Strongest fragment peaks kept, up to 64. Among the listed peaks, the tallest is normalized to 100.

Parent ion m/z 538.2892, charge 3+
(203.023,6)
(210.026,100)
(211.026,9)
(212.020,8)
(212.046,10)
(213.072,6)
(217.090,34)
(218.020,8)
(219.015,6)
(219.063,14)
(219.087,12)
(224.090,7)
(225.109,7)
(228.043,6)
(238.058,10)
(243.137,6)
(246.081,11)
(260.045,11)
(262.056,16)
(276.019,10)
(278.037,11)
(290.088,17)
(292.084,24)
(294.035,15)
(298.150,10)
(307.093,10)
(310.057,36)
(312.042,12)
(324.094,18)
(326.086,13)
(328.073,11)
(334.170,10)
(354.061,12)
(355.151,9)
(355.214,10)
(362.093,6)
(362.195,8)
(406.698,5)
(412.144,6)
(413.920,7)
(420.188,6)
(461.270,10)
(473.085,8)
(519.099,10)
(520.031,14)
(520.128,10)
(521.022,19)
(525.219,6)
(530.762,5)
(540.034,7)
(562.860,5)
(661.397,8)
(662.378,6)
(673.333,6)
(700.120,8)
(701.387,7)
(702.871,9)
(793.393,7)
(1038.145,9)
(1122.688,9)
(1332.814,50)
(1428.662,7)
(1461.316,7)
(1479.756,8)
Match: C[Carbamidomethyl]HNIGSGILSLVNTK (0.90)
Mods: carbamidomethylation on C1 | Molecular formula: C68H117N21O22S | Theoretical neutral mass: 1611.8403 Da | Bond coverage: 5 of 14 | Protein: Long-chain-fatty-acid--CoA ligase 2 (FAA2, P39518) | Residues: 140-154 | Residues whose order the peaks leave open: C1-N3, G5-I8, S10-L11, V12-K15
Explained peaks:
| m/z | ion |
|---|---|
| 461.270 | y4 |
| 661.397 | y6 |
| 525.219 | b4 |
| 412.144 | b3 |
| 420.188 | b8^2 |

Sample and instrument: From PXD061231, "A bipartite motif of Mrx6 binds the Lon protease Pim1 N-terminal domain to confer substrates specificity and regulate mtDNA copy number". This sample is of Saccharomyces cerevisiae origin. Conditions of this sample: material: mitochondria. Digestion protease: trypsin. Tandem mass spectra were obtained on impact II. Charge deconvolution was applied to those fragments whose charge was readable.